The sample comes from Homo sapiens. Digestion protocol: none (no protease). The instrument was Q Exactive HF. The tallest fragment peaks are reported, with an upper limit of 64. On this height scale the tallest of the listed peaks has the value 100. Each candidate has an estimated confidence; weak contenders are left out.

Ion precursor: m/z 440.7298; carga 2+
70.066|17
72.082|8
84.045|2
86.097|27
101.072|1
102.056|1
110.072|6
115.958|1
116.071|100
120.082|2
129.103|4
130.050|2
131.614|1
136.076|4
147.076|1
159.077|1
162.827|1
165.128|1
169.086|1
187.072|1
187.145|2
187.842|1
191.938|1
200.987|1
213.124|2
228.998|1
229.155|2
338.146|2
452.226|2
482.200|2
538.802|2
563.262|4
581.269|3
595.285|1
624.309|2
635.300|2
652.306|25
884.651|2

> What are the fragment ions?
116.071 y1 | 86.097 imm. L/I | 652.306 b7 | 70.066 imm. P | 72.082 imm. V | 110.072 imm. H | 563.262 b6-H2O | 581.269 b6 | 624.309 a7 | 338.146 b3 | 229.155 y2 | 482.200 b5 | 84.045 imm. E-H2O | 102.056 imm. E

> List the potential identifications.
AEHGSVALP
Confidence: almost certain